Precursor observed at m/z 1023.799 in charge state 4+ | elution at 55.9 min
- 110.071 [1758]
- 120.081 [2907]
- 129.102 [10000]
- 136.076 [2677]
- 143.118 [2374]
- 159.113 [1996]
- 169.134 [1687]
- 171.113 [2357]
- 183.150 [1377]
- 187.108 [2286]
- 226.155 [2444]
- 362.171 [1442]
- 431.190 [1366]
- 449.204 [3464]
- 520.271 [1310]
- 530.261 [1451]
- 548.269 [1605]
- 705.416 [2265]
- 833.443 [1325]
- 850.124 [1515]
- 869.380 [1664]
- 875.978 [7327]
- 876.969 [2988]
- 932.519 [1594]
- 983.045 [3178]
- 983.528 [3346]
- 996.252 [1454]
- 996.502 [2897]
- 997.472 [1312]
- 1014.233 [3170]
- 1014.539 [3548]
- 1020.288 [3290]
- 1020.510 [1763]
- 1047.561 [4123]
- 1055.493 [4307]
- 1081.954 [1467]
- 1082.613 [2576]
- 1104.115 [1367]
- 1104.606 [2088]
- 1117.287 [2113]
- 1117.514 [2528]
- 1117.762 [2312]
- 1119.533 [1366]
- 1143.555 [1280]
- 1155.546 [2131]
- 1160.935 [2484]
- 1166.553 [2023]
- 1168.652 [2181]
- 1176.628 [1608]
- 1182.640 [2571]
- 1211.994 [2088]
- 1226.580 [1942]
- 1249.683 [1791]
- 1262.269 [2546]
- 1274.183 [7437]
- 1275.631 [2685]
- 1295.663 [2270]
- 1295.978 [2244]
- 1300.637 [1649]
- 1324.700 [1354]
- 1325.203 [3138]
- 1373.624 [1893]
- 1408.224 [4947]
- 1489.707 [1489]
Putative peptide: SVFDVPLALGFGLQTPDQLETLPEDARPDAAVLGSALLR, probability 90%
Modifications: none
Elemental formula: C184H295N47O58
Theoretical neutral mass: 4091.1579 Da
Share of listed intensity explained: 30%
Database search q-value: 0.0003
Organism: Akkermansia muciniphila
Observed mass: 4091.167 Da
Interpreted peaks:
705.416 → y14++
875.978 → y17++
932.519 → y18++
983.045 → y19++
1047.561 → y20++
1104.115 → y21++
1274.183 → y24++
1324.700 → y25++
187.108 → b2
449.204 → b4
548.269 → b5
431.190 → b4-H2O
530.261 → b5-H2O
159.113 → a2
362.171 → internal VFD
120.081 → imm. F
1325.203 → y25++ isotope

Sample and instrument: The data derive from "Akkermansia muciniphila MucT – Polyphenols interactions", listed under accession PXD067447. Sample species: Akkermansia muciniphila ATCC BAA-835. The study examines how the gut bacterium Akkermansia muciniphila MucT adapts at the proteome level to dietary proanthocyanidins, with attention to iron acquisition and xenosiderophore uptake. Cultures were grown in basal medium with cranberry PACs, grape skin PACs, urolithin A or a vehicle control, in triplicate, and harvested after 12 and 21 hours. The digestion used trypsin. How were the spectra acquired? On Orbitrap Exploris 480, using HCD.